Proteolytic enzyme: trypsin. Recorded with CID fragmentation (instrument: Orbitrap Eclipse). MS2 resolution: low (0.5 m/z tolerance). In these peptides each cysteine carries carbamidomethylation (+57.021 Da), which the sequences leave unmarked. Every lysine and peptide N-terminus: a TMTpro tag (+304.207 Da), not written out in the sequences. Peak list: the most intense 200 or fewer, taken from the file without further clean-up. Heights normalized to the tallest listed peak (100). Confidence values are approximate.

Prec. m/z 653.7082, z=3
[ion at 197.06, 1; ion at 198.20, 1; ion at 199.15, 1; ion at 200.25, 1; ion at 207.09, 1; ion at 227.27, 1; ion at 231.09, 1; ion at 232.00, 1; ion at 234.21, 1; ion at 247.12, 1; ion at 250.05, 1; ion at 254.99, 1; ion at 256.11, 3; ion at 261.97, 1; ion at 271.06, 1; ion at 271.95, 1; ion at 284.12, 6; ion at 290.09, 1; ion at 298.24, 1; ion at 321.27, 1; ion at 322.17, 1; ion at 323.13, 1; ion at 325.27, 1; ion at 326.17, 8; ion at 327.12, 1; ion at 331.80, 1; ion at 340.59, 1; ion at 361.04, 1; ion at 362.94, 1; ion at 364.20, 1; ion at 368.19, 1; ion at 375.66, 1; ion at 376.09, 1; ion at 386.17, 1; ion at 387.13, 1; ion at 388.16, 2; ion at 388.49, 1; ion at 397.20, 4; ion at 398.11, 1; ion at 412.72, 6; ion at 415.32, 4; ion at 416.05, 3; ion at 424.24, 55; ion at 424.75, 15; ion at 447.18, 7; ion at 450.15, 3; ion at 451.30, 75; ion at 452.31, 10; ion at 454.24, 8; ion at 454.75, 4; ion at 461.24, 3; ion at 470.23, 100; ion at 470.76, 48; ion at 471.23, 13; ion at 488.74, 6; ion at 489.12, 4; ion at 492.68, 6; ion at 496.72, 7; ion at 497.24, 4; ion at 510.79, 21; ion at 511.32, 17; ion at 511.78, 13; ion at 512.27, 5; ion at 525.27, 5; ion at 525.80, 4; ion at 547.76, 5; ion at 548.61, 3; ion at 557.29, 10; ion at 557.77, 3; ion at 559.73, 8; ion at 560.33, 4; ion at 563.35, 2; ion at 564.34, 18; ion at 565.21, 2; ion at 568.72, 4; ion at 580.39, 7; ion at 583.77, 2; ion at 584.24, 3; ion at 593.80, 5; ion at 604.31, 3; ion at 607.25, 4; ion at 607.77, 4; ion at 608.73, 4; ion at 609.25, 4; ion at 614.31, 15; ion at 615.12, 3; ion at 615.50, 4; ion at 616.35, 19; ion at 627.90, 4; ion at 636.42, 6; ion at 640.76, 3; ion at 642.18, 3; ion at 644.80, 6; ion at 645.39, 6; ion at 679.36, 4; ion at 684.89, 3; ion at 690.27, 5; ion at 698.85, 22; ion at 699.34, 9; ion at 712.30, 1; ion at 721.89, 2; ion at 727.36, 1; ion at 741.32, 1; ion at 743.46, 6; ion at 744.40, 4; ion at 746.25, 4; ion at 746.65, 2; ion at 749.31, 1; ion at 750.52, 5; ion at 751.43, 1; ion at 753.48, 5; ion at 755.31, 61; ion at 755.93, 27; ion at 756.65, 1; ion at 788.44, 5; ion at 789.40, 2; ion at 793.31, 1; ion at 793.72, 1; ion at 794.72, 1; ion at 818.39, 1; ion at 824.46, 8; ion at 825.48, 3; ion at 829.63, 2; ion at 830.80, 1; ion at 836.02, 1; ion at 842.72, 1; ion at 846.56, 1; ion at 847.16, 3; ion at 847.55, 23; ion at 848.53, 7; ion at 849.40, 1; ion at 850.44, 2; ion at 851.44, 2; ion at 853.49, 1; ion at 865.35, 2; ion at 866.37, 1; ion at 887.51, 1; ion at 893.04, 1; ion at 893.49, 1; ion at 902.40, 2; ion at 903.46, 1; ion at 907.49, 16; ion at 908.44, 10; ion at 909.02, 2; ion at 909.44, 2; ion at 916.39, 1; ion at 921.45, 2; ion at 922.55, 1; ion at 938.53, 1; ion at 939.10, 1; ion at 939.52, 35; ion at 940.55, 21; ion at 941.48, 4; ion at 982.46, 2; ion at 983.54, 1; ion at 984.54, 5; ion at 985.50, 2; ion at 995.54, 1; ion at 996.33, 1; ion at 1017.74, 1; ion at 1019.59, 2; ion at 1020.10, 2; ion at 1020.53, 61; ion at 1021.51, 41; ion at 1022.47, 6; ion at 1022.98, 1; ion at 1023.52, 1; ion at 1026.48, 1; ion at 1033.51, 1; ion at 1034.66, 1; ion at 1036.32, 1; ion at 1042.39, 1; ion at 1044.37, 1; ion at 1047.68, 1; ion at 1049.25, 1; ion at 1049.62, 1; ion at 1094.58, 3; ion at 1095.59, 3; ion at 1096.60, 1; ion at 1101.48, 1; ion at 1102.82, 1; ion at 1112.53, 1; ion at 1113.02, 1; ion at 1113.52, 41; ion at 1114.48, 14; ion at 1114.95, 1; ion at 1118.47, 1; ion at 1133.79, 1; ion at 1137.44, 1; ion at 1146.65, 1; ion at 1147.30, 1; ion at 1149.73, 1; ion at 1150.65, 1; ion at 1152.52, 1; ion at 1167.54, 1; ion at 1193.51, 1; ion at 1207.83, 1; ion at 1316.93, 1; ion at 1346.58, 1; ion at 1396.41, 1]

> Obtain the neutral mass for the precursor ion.
1958.103 Da, the result of (m/z minus 1.00728) times 3.

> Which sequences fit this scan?
DYPLGGIPVEYK - 0.99

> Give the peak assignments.
y5^2: 470.23
y1: 451.30
b11^2: 755.31
b7: 1020.53
b7 iso1: 1021.51
y5: 939.52
b7^2: 510.79
y5 iso1: 940.55
b6: 907.49
y2: 614.31
b6 iso1: 908.44
y1 iso1: 452.31
y4-18: 824.46
b6^2: 454.24
y3: 743.46
y2 iso1: 615.12
y8^2: 583.77

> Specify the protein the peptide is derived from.
NADH-quinone oxidoreductase subunit C (nuoC, A0ABY3WJ96), residues 224 to 235.

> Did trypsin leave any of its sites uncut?
No, none.

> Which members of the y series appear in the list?
y1, y2, y3, y5 and y8.

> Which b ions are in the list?
b6, b7 and b11.